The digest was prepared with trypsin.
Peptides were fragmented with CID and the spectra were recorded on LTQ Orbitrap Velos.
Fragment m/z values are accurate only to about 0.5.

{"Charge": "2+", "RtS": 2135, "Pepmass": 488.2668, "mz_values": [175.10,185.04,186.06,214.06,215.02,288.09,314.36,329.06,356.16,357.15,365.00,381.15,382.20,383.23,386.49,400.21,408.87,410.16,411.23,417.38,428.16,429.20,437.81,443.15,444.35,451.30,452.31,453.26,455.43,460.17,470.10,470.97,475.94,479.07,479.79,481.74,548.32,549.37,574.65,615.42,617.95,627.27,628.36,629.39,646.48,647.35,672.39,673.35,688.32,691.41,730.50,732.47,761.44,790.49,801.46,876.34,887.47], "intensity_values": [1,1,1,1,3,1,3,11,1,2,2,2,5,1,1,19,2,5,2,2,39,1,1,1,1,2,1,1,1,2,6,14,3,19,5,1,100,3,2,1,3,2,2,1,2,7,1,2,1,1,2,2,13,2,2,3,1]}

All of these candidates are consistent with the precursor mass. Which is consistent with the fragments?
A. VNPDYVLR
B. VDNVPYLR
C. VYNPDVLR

Answer: B
Matched b and y ions: 7 for A, 13 for B and 6 for C.

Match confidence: confident, 99%
Matched peaks: b2 = 215.02, b3 = 329.06, a4 = 400.21, b4-H2O = 410.16, b4 = 428.16, b4 13C = 429.20, parent-H2O++ = 479.07, y4 = 548.32, y4 13C = 549.37, y5 = 647.35, y6 = 761.44, y7 = 876.34